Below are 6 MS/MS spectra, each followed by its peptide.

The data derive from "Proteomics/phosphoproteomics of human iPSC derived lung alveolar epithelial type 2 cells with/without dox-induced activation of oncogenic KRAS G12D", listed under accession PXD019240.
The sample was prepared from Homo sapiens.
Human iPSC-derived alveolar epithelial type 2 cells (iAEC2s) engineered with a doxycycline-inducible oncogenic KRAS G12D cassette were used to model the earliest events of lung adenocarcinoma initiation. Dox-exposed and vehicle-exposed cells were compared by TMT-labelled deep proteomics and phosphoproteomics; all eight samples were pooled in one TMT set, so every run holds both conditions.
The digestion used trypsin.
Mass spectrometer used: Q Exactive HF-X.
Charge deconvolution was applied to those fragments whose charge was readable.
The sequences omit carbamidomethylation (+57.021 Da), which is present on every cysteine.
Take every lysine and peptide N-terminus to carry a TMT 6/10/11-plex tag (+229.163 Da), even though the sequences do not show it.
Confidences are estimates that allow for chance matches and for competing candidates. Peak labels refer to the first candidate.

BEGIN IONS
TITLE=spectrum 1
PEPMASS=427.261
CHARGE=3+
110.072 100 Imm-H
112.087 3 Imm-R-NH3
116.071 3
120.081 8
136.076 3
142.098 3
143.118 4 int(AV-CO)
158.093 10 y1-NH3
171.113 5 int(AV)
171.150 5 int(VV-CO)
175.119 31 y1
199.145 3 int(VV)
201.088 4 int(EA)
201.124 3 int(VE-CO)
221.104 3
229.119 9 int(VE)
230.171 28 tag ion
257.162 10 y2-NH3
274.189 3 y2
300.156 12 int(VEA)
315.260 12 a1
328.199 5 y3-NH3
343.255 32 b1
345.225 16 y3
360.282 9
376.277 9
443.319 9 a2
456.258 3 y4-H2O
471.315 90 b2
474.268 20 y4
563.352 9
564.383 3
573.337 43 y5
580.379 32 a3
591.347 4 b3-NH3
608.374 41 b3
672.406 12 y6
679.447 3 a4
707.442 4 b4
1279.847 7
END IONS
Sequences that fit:
* IQHVVEAVR: 0.99

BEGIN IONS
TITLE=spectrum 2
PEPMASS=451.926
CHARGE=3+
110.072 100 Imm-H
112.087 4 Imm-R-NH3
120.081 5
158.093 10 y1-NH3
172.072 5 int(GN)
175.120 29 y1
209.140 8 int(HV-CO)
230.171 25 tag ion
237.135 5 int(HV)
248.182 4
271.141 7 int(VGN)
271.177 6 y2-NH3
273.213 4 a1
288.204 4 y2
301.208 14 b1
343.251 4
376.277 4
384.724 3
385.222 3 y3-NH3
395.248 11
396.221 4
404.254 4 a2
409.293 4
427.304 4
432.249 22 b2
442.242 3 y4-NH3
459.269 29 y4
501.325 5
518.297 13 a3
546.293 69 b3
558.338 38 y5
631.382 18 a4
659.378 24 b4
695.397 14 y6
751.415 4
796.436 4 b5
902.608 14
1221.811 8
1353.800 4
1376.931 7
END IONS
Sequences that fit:
* AMNLHVGNLR: 0.99

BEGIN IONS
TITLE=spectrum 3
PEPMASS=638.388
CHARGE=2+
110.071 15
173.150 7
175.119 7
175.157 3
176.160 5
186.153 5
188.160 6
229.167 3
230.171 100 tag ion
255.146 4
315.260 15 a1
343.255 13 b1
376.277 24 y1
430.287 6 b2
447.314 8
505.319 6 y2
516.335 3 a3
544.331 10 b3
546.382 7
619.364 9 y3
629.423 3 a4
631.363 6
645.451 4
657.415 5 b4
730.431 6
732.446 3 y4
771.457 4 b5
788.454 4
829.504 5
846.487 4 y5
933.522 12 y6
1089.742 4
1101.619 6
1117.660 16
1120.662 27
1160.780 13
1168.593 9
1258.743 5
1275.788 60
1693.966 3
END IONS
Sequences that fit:
* ISNINEK: 0.99

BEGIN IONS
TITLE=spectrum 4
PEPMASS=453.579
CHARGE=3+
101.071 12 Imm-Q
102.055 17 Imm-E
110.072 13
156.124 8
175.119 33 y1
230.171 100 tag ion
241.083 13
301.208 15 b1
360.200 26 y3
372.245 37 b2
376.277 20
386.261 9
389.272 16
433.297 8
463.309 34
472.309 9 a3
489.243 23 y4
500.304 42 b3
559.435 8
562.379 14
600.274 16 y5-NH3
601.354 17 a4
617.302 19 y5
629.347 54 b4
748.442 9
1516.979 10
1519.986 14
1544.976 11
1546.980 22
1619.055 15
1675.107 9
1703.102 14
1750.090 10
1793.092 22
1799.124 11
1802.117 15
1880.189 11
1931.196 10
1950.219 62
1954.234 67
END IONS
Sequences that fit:
* AAQELQEGQR: 0.99

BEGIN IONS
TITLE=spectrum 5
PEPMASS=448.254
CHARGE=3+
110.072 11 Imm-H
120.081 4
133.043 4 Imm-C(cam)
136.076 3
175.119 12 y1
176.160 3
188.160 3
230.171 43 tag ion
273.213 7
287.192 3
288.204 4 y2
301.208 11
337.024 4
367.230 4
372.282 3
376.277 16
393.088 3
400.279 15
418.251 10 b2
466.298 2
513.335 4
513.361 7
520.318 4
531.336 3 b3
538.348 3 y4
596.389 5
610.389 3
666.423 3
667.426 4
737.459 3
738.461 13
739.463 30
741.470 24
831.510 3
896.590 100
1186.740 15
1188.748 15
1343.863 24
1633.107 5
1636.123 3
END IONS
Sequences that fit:
* TSICNHLLR: 0.90

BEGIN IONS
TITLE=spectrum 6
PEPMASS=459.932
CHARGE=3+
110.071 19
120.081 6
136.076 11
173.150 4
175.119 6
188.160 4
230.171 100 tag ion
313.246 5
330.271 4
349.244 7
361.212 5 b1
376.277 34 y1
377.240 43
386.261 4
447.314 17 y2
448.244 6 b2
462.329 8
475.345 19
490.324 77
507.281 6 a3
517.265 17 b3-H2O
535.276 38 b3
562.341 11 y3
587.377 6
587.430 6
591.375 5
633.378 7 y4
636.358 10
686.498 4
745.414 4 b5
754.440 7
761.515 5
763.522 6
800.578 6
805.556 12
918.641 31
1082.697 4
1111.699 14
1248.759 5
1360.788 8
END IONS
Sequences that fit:
* MSSPLADAK: 0.99